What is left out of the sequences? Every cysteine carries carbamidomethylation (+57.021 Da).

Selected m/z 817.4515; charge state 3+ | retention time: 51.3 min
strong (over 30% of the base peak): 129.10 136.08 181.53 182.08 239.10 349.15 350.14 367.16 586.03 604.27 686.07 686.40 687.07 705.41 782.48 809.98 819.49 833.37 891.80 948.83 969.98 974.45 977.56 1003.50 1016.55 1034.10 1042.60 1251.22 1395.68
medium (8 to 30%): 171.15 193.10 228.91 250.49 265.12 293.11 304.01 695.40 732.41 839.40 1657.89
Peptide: EGIKQLLKQGSVQKVYNGLQGY
ID confidence: low, 60%
Next best: none found
Observed mass: 2449.333 Da
Ion assignments:
mz,ion
1042.60,b19++
136.08,immonium Y
182.08,y1
349.15,y3-H2O
367.16,y3
239.10,y2
1034.10,b19-NH3++
350.14,y3-NH3
782.48,b7
705.41,b13++
1395.68,y13-NH3

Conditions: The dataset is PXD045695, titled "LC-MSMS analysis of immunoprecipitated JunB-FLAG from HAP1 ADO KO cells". This one is from Homo sapiens. Experimental condition: strain: HAP1; material: cells; genotype: ADO knockout, transfected with JUNB-FLAG plasmid; health: chronic myelogenous leukemia derived cell line; treatment: non-targeting control siRNA; dose: 25 nM siRNA; medium: IMDM; extract: JUNB-FLAG immunoprecipitation (Flag-Trap), Arg-C digest. Fragmentation was carried out by HCD, with Orbitrap Eclipse as the instrument.